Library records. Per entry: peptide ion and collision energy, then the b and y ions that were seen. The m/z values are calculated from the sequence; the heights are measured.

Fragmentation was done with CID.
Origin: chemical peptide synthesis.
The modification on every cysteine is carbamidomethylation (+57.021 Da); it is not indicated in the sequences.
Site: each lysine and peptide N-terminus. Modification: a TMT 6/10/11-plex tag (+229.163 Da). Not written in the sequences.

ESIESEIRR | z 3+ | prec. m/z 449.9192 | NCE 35
#1 (331.220, 100.0%) (y2)
#2 (222.656, 53.0%) (y3^2)
#3 (688.371, 38.0%) (b4)
#4 (587.319, 29.0%) (b8^2)
#5 (559.329, 28.0%) (b3)
#6 (175.119, 19.0%) (y1)
#7 (904.446, 16.0%) (b6)
#8 (495.272, 12.0%) (y8^2)
#9 (359.213, 9.0%) (b1)
#10 (573.347, 8.0%) (y4)
#11 (660.379, 7.0%) (y5)
#12 (775.404, 5.0%) (b5)
#13 (395.214, 3.0%) (y6^2)
#14 (287.177, 2.0%) (y4^2)
#15 (1017.530, 2.0%) (b7)

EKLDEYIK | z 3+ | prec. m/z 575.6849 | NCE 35
#1 (472.794, 100.0%) (b4^2)
#2 (781.466, 34.0%) (y4)
#3 (537.316, 18.0%) (b5^2)
#4 (618.847, 11.0%) (b6^2)
#5 (376.276, 10.0%) (y1)
#6 (652.423, 9.0%) (y3)
#7 (683.921, 8.0%) (y7^2)
#8 (489.360, 7.0%) (y2)
#9 (675.389, 7.0%) (b7^2)
#10 (359.213, 5.0%) (b1)
#11 (415.281, 4.0%) (b3^2)
#12 (896.493, 3.0%) (y5)
#13 (944.582, 2.0%) (b4)
#14 (1009.577, 1.0%) (y6)

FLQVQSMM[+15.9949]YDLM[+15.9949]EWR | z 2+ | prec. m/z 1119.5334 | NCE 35
#1 (618.381, 100.0%) (b3)
#2 (717.450, 100.0%) (b4)
#3 (750.360, 100.0%) (y5)
#4 (845.508, 100.0%) (b5)
#5 (1488.706, 100.0%) (b10)
#6 (490.323, 66.7%) (b2)
#7 (361.198, 33.3%) (y2)
#8 (377.239, 33.3%) (b1)
#9 (932.540, 33.3%) (b6)
#10 (1063.581, 33.3%) (b7)
#11 (1393.558, 33.3%) (y10)

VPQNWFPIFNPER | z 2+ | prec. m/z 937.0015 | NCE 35
#1 (1544.765, 100.0%) (y12)
#2 (872.462, 30.0%) (y7)
#3 (329.239, 22.0%) (b1)
#4 (1019.531, 14.0%) (y8)
#5 (1001.541, 13.0%) (b6)
#6 (772.886, 10.0%) (y12^2)
#7 (1319.653, 9.0%) (y10)
#8 (854.472, 7.0%) (b5)
#9 (1205.610, 7.0%) (y9)
#10 (660.330, 6.0%) (y10^2)
#11 (1472.789, 6.0%) (b10)
#12 (1698.884, 6.0%) (b12)
#13 (662.326, 4.0%) (y5)
#14 (401.214, 3.0%) (y3)
#15 (515.257, 3.0%) (y4)
#16 (668.393, 3.0%) (b4)
#17 (1211.677, 3.0%) (b8)
#18 (1358.746, 3.0%) (b9)
#19 (554.350, 2.0%) (b3)
#20 (775.410, 1.0%) (y6)

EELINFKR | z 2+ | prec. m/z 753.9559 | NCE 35
#1 (574.853, 100.0%) (y7^2)
#2 (488.255, 82.0%) (b2)
#3 (666.900, 76.0%) (b7^2)
#4 (1019.656, 60.0%) (y6)
#5 (1332.793, 58.0%) (b7)
#6 (601.339, 55.0%) (b3)
#7 (714.424, 53.0%) (b4)
#8 (510.332, 51.0%) (y6^2)
#9 (906.572, 43.0%) (y5)
#10 (793.488, 42.0%) (y4)
#11 (1148.699, 42.0%) (y7)
#12 (359.213, 35.0%) (b1)
#13 (828.466, 25.0%) (b5)
#14 (679.445, 23.0%) (y3)
#15 (975.535, 18.0%) (b6)
#16 (532.377, 10.0%) (y2)
#17 (397.248, 2.0%) (y4^2)
#18 (453.790, 2.0%) (y5^2)

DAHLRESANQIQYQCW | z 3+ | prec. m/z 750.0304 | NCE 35
#1 (796.921, 100.0%) (b12^2)
#2 (942.482, 88.7%) (b14^2)
#3 (676.349, 58.7%) (b10^2)
#4 (878.452, 50.5%) (b13^2)
#5 (1022.497, 27.8%) (b15^2)
#6 (365.128, 26.8%) (y2)
#7 (732.891, 22.7%) (b11^2)
#8 (656.250, 13.4%) (y4)
#9 (784.308, 12.4%) (y5)
#10 (476.264, 6.2%) (b6^2)
#11 (612.320, 6.2%) (b9^2)
#12 (493.186, 5.2%) (y3)
#13 (897.392, 4.1%) (y6)
#14 (345.197, 3.1%) (b1)
#15 (555.299, 3.1%) (b8^2)
#16 (411.743, 2.1%) (b5^2)
#17 (519.780, 2.1%) (b7^2)
#18 (553.293, 2.1%) (b3)
#19 (848.399, 2.1%) (y13^2)
#20 (951.521, 2.1%) (b6)
#21 (952.447, 2.1%) (y15^2)
#22 (1025.451, 2.1%) (y7)
#23 (1139.494, 1.0%) (y8)

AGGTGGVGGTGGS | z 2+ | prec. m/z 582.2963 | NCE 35
#1 (729.409, 100.0%) (b7)
#2 (435.183, 48.0%) (y6)
#3 (944.500, 44.0%) (b10)
#4 (786.431, 26.0%) (b8)
#5 (516.298, 17.0%) (b4)
#6 (843.452, 17.0%) (b9)
#7 (378.162, 11.0%) (y5)
#8 (630.341, 11.0%) (b6)
#9 (1001.521, 10.0%) (b11)
#10 (648.295, 9.0%) (y9)
#11 (321.140, 8.0%) (y4)
#12 (749.342, 8.0%) (y10)
#13 (534.252, 6.0%) (y7)
#14 (301.207, 5.0%) (b1)
#15 (863.385, 5.0%) (y12)
#16 (220.093, 4.0%) (y3)
#17 (591.273, 4.0%) (y8)
#18 (358.229, 3.0%) (b2)
#19 (415.250, 3.0%) (b3)
#20 (806.364, 1.0%) (y11)

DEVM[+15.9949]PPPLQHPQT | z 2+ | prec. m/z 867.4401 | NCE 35
#1 (720.344, 100.0%) (b4)
#2 (1014.537, 80.0%) (y9)
#3 (1389.683, 55.0%) (y12)
#4 (807.911, 53.0%) (b12^2)
#5 (695.345, 52.0%) (y12^2)
#6 (1252.645, 46.0%) (b9)
#7 (345.177, 43.0%) (y3)
#8 (573.308, 26.0%) (b3)
#9 (474.240, 19.0%) (b2)
#10 (817.396, 18.0%) (b5)
#11 (1124.586, 14.0%) (b8)
#12 (482.236, 12.0%) (y4)
#13 (917.484, 11.0%) (y8)
#14 (743.882, 9.0%) (b11^2)
#15 (1161.572, 9.0%) (y10)
#16 (820.431, 8.0%) (y7)
#17 (1260.641, 6.0%) (y11)
#18 (610.294, 4.0%) (y5)
#19 (723.378, 3.0%) (y6)
#20 (914.449, 3.0%) (b6)
#21 (1486.756, 1.0%) (b11)

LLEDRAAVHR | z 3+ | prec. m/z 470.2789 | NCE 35
#1 (412.728, 100.0%) (y7^2)
#2 (617.859, 60.0%) (b9^2)
#3 (585.381, 46.0%) (b3)
#4 (355.214, 32.0%) (y6^2)
#5 (175.119, 16.0%) (y1)
#6 (553.320, 16.0%) (y5)
#7 (700.408, 16.0%) (b4)
#8 (456.338, 13.0%) (b2)
#9 (428.758, 12.0%) (b5^2)
#10 (549.329, 8.0%) (b8^2)
#11 (482.283, 5.0%) (y4)
#12 (343.254, 4.0%) (b1)
#13 (411.246, 4.0%) (y3)
#14 (499.795, 4.0%) (b7^2)
#15 (312.178, 3.0%) (y2)
#16 (533.791, 2.0%) (y9^2)
#17 (1097.652, 2.0%) (b8)
#18 (277.164, 1.0%) (y5^2)

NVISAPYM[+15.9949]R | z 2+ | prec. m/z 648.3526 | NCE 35
#1 (443.282, 100.0%) (b2)
#2 (714.435, 100.0%) (b5)
#3 (556.366, 50.0%) (b3)
#4 (740.340, 50.0%) (y6)
#5 (853.424, 50.0%) (y7)

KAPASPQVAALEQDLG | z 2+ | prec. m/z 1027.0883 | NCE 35
#1 (933.030, 100.0%) (b14^2)
#2 (690.424, 46.0%) (b10^2)
#3 (989.572, 30.0%) (b15^2)
#4 (811.488, 27.0%) (b12^2)
#5 (746.966, 20.0%) (b11^2)
#6 (654.906, 19.0%) (b9^2)
#7 (619.387, 17.0%) (b8^2)
#8 (913.587, 16.0%) (b5)
#9 (1237.767, 12.0%) (b8)
#10 (658.465, 11.0%) (b2)
#11 (587.428, 10.0%) (b1)
#12 (875.517, 10.0%) (b13^2)
#13 (1308.804, 10.0%) (b9)
#14 (826.555, 8.0%) (b4)
#15 (1379.841, 8.0%) (b10)
#16 (1138.698, 6.0%) (b7)
#17 (1140.589, 5.0%) (y11)
#18 (1492.925, 5.0%) (b11)
#19 (1395.711, 4.0%) (y14)
#20 (1621.968, 3.0%) (b12)
#21 (1466.749, 2.0%) (y15)
#22 (1010.640, 1.0%) (b6)
#23 (1227.622, 1.0%) (y12)